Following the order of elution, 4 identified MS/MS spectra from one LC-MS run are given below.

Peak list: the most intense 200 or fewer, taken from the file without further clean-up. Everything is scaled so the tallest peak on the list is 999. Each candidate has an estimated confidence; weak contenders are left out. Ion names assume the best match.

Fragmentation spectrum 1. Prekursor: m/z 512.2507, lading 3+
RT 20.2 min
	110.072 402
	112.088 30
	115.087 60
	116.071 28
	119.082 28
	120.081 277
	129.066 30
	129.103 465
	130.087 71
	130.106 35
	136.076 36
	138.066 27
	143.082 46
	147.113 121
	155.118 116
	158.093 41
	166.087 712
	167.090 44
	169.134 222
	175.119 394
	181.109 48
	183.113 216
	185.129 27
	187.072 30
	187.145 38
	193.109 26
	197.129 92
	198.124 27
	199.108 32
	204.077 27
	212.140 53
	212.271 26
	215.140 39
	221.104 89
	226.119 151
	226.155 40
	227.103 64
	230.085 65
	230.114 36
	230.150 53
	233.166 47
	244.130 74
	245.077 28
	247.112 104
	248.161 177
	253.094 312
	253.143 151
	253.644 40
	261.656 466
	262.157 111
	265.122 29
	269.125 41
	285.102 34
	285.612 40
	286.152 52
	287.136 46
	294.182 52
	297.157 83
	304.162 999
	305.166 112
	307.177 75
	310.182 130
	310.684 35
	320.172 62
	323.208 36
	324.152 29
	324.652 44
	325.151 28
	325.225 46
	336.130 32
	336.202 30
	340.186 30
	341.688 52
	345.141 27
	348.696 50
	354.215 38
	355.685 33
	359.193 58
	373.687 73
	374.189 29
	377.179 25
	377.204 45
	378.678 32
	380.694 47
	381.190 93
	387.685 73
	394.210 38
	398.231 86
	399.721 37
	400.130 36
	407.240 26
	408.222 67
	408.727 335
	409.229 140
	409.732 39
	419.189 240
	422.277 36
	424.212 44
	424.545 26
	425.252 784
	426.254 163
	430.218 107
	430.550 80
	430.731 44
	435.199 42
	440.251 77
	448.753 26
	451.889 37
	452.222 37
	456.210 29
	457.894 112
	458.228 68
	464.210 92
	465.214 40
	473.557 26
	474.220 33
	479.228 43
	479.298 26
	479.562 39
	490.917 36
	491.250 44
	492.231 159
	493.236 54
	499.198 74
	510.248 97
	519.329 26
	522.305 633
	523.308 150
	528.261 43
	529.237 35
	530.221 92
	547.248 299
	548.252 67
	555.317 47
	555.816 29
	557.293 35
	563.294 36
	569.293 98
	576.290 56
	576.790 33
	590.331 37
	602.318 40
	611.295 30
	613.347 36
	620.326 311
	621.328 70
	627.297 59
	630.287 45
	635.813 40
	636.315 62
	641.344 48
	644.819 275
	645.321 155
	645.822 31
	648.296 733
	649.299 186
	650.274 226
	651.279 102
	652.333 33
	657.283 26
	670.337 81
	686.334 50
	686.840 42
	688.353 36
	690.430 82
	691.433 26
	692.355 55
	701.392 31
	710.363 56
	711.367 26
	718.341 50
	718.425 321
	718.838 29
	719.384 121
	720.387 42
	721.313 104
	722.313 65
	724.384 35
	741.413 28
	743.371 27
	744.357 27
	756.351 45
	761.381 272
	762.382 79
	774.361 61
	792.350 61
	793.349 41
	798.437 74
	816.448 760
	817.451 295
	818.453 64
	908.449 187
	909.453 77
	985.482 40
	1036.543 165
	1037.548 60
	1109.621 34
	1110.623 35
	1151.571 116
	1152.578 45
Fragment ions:
175.12	y1
304.16	y2
419.19	y3
547.25	y4
648.30	y5
324.65	y5²⁺
761.38	y6
381.19	y6²⁺
908.45	y7
1036.54	y8
1151.57	y9
576.29	y9²⁺
644.82	y10²⁺
430.22	y10³⁺
718.34	y11²⁺
479.23	y11³⁺
247.11	b2
499.20	b4
627.30	b5
774.36	b6
387.69	b6²⁺
158.09	y1-NH3
286.15	y2-H2O
287.14	y2-NH3
529.24	y4-H2O
530.22	y4-NH3
265.12	y4-H2O²⁺
630.29	y5-H2O
743.37	y6-H2O
744.36	y6-NH3
635.81	y10-H2O²⁺
686.33	y11-CH4SO²⁺
183.11	b2-CH4SO
320.17	b3-CH4SO
435.20	b4-CH4SO
563.29	b5-CH4SO
710.36	b6-CH4SO
756.35	b6-H2O
378.68	b6-H2O²⁺
490.92	precursor-CH4SO³⁺
345.14	internal-TQD
400.13	internal-M[Oxidation]HD
458.23	internal-LTQD
528.26	internal-HDKF
110.07	imm. H
112.09	imm. R-NH3
120.08	imm. F
305.17	y2 M+1
325.15	y5²⁺ M+1
430.55	y10³⁺ M+1
479.56	y11³⁺ M+1
491.25	precursor-CH4SO³⁺ M+1
548.25	y4 M+1
576.79	y9²⁺ M+1
636.32	y10-H2O²⁺ M+1
645.32	y10²⁺ M+1
645.82	y10²⁺ M+2
649.30	y5 M+1
686.84	y11-CH4SO²⁺ M+1
711.37	b6-CH4SO M+1
718.84	y11²⁺ M+1
762.38	y6 M+1
909.45	y7 M+1
1037.55	y8 M+1
1152.58	y9 M+1
Shortlist:
1. VM[Oxidation]HDKFLTQDER: very high
Chemical formula: C65H103N19O22S
Residues the ladder does not order: none

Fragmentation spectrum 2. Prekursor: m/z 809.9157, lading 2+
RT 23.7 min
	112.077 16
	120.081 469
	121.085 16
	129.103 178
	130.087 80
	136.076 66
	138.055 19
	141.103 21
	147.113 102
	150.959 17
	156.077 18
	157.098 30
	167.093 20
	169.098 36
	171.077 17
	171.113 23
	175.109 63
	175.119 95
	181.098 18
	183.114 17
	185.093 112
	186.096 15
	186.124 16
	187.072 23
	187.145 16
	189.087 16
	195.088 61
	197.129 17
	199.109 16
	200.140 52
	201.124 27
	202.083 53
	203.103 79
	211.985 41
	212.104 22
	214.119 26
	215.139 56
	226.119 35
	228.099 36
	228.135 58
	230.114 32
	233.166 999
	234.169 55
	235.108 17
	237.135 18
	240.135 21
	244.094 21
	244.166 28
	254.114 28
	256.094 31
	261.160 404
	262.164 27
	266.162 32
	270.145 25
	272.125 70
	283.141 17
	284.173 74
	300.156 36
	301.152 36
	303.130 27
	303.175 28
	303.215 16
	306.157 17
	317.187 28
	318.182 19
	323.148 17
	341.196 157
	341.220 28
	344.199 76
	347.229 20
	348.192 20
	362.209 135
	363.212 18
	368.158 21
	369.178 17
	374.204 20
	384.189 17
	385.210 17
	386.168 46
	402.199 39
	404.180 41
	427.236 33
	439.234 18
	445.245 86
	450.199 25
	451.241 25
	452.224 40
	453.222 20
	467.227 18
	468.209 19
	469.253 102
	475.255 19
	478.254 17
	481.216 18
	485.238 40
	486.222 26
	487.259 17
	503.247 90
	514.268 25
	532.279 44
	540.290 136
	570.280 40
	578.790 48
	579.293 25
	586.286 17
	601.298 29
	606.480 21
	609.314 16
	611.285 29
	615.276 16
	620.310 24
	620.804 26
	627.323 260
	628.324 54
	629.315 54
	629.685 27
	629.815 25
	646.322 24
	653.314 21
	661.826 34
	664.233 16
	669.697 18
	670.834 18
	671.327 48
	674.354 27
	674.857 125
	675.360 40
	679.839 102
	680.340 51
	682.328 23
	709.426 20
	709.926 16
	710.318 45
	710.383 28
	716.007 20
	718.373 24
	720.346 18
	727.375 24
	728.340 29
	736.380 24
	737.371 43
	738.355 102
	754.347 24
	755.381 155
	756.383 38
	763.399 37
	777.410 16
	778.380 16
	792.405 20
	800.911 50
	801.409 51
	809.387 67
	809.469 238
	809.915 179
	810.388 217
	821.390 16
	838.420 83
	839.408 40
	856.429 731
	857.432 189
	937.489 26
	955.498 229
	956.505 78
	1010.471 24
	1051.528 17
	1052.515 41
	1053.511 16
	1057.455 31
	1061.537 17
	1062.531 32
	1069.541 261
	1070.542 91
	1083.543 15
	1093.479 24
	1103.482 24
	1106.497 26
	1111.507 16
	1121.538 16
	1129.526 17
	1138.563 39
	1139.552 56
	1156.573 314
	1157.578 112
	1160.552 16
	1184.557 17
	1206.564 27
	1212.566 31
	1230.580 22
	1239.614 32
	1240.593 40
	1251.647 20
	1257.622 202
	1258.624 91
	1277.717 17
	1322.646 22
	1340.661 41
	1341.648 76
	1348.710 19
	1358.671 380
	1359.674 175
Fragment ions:
147.11	y1
284.17	y2
341.20	y3
469.25	y4
540.29	y5
627.32	y6
755.38	y7
856.43	y8
955.50	y9
478.25	y9²⁺
1069.54	y10
1156.57	y11
578.79	y11²⁺
1257.62	y12
629.32	y12²⁺
1358.67	y13
679.84	y13²⁺
736.38	y14²⁺
261.16	b2
362.21	b3
763.40	b7
129.10	y1-H2O
130.09	y1-NH3
266.16	y2-H2O
451.24	y4-H2O
452.22	y4-NH3
609.31	y6-H2O
737.37	y7-H2O
738.36	y7-NH3
838.42	y8-H2O
839.41	y8-NH3
937.49	y9-H2O
1051.53	y10-H2O
1052.52	y10-NH3
1138.56	y11-H2O
1139.55	y11-NH3
570.28	y11-NH3²⁺
1239.61	y12-H2O
1240.59	y12-NH3
620.31	y12-H2O²⁺
620.80	y12-NH3²⁺
1340.66	y13-H2O
1341.65	y13-NH3
670.83	y13-H2O²⁺
671.33	y13-NH3²⁺
727.38	y14-H2O²⁺
344.20	b3-H2O
445.25	b4-H2O
532.28	b5-H2O
646.32	b6-H2O
1061.54	b10-H2O
233.17	a2
800.91	precursor-H2O²⁺
809.92	precursor²⁺
167.09	internal-GH-CO
171.08	internal-TS-H2O
175.11	internal-TT-CO
183.11	internal-VT-H2O
185.09	internal-TT-H2O
186.12	internal-NV-CO
187.15	internal-IT-CO
189.09	internal-TS
195.09	internal-GH
197.13	internal-IT-H2O
201.12	internal-VT
202.08	internal-SN
203.10	internal-TT
212.10	internal-TQ-H2O
214.12	internal-NV
215.14	internal-IT
230.11	internal-TQ
283.14	internal-SNV-H2O
301.15	internal-SNV
303.13	internal-TSN
323.15	internal-QGH
402.20	internal-TSNV
404.18	internal-TTSN
120.08	imm. F
121.09	imm. F M+1
186.10	internal-TT-H2O M+1
234.17	a2 M+1
262.16	b2 M+1
363.21	b3 M+1
579.29	y11²⁺ M+1
628.32	y6 M+1
629.82	y12²⁺ M+1
680.34	y13²⁺ M+1
756.38	y7 M+1
801.41	precursor-H2O²⁺ M+1
857.43	y8 M+1
956.51	y9 M+1
1053.51	y10-NH3 M+1
1070.54	y10 M+1
1157.58	y11 M+1
1258.62	y12 M+1
1359.67	y13 M+1
Shortlist:
1. FITTSNVTQSAQGHK: very high
Chemical formula: C69H111N21O24
Residues the ladder does not order: none

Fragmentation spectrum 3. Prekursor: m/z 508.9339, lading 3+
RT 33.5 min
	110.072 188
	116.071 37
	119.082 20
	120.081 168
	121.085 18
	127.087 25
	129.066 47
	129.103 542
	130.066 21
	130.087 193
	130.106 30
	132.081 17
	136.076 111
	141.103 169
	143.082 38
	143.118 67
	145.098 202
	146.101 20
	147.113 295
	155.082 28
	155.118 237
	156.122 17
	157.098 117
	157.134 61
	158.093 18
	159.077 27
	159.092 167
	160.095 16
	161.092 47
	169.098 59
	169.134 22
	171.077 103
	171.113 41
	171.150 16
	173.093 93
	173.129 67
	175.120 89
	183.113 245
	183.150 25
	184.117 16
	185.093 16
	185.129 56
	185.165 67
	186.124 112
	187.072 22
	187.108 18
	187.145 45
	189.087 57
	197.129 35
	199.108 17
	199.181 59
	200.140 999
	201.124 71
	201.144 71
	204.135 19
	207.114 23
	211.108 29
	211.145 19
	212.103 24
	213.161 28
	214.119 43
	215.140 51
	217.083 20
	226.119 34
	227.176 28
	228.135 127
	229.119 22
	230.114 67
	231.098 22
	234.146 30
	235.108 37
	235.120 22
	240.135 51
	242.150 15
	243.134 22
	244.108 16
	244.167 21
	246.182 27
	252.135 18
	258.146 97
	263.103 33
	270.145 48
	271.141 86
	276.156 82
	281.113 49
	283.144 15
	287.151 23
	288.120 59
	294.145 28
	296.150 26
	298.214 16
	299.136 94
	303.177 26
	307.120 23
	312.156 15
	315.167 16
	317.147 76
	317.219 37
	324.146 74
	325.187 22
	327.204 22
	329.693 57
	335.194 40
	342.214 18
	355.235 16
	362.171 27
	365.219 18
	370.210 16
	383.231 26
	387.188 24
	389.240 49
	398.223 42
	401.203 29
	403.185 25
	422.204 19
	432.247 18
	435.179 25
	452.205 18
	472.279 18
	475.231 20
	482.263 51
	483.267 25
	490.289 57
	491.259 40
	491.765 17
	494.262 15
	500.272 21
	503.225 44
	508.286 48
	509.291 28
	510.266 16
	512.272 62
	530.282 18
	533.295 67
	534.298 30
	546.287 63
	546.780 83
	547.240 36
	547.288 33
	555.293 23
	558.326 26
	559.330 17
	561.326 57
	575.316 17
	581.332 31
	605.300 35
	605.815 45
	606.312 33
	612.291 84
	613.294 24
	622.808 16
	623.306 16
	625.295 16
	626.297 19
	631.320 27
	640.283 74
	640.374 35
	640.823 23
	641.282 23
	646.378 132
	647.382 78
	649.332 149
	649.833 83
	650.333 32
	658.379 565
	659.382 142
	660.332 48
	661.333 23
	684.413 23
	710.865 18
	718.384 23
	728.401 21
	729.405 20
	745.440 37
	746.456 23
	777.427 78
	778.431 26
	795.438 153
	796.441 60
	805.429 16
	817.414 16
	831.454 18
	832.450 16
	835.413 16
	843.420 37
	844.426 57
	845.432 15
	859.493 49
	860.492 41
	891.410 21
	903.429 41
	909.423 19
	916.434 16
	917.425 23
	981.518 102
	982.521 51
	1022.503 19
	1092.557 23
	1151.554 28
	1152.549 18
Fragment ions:
147.11	y1
276.16	y2
389.24	y3
490.29	y4
561.33	y5
658.38	y6
329.69	y6²⁺
795.44	y7
398.22	y7²⁺
981.52	y8
491.26	y8²⁺
555.29	y9²⁺
605.82	y10²⁺
649.33	y11²⁺
228.14	b2
315.17	b3
129.10	y1-H2O
130.09	y1-NH3
258.15	y2-H2O
472.28	y4-H2O
640.37	y6-H2O
777.43	y7-H2O
1092.56	y9-NH3
546.29	y9-H2O²⁺
546.78	y9-NH3²⁺
640.82	y11-NH3²⁺
211.11	b2-NH3
200.14	a2
141.10	internal-PA-CO
145.10	internal-AT-CO
155.08	internal-AT-H2O
161.09	internal-ST-CO
169.10	internal-PA
171.08	internal-ST-H2O
173.09	internal-AT
173.13	internal-IS-CO
183.11	internal-IS-H2O
187.15	internal-TL-CO
189.09	internal-ST
197.13	internal-TL-H2O
201.12	internal-IS
212.10	internal-TQ-H2O
215.14	internal-TL
230.11	internal-TQ
235.12	internal-HP
243.13	internal-LE
252.14	internal-PAT-H2O
270.15	internal-PAT
296.15	internal-WH-CO
299.14	internal-STQ-H2O
317.15	internal-STQ
324.15	internal-WH
383.23	internal-PATL
452.21	internal-QWH
503.23	internal-STQW
512.27	internal-PATLE
110.07	imm. H
159.09	imm. W
130.11	y1-H2O M+1
146.10	internal-AT-CO M+1
160.10	imm. W M+1
184.12	internal-IS-H2O M+1
201.14	a2 M+1
491.77	y8²⁺ M+1
606.31	y10²⁺ M+1
649.83	y11²⁺ M+1
650.33	y11²⁺ M+2
659.38	y6 M+1
778.43	y7-H2O M+1
796.44	y7 M+1
982.52	y8 M+1
Shortlist:
1. NISTQWHPATLEK: very high
Chemical formula: C68H105N19O21
Residues the ladder does not order: N1-I2

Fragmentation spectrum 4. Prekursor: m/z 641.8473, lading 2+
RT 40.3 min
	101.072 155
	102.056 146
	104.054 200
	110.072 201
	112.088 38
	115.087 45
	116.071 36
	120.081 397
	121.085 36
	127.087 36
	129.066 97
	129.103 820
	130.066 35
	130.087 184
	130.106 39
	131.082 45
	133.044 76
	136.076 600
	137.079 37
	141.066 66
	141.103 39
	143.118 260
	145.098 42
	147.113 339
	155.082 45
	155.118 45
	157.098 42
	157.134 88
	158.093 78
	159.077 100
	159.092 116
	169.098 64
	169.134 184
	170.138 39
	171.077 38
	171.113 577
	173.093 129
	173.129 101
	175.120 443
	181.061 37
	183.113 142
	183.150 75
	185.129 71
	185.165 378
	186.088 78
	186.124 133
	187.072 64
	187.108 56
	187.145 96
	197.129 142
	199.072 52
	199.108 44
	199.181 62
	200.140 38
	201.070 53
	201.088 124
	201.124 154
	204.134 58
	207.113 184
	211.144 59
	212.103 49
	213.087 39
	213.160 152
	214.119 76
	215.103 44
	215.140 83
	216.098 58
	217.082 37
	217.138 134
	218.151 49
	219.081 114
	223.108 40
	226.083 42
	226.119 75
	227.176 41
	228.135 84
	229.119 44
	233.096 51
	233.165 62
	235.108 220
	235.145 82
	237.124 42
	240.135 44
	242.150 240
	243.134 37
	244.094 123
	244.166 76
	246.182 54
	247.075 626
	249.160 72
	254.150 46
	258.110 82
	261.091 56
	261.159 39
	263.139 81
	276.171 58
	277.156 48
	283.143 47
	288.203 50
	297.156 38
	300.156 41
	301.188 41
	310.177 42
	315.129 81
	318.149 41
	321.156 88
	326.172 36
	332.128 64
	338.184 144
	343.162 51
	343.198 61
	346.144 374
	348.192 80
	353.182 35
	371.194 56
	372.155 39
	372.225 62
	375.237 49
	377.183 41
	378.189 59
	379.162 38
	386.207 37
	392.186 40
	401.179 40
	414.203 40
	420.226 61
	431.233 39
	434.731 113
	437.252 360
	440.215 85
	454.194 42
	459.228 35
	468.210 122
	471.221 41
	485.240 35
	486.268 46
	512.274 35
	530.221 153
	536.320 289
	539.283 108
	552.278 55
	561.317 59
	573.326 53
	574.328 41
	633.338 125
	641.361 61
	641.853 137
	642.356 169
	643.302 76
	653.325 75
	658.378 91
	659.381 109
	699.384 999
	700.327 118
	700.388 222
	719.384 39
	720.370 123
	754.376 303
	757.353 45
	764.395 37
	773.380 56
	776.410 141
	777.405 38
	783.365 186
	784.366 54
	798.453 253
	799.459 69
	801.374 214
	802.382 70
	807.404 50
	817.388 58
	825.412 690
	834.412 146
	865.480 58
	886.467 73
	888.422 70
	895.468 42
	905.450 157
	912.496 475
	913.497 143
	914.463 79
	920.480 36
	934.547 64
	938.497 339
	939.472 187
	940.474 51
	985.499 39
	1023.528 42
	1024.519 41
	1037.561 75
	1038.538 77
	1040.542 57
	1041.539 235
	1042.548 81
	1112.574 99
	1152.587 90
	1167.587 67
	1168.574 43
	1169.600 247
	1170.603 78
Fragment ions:
175.12	y1
338.18	y2
437.25	y3
536.32	y4
699.38	y5
798.45	y6
912.50	y7
1041.54	y8
1112.57	y9
1169.60	y10
171.11	b2
242.15	b3
371.19	b4
485.24	b5
158.09	y1-NH3
321.16	y2-NH3
420.23	y3-NH3
895.47	y7-NH3
1023.53	y8-H2O
1024.52	y8-NH3
353.18	b4-H2O
468.21	b5-NH3
143.12	a2
343.20	a4
633.34	precursor-NH3²⁺
258.11	internal-GAE
315.13	internal-AEN
343.16	internal-ENV
372.16	internal-GAEN
377.18	internal-NVY
102.06	imm. E
112.09	imm. R-NH3
136.08	imm. Y
137.08	imm. Y M+1
700.39	y5 M+1
799.46	y6 M+1
913.50	y7 M+1
1042.55	y8 M+1
1170.60	y10 M+1
Shortlist:
1. LGAENVYVVYR: very high
Chemical formula: C59H91N15O17
Residues the ladder does not order: none

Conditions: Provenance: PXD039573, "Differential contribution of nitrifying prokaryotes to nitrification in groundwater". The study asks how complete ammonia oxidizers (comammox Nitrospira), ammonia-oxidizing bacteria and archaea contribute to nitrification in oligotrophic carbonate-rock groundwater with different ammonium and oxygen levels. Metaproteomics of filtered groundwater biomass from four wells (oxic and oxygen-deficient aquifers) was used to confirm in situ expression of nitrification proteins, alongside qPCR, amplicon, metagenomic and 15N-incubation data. The protease used was trypsin. Precursors were fragmented using HCD; instrument: Q Exactive HF.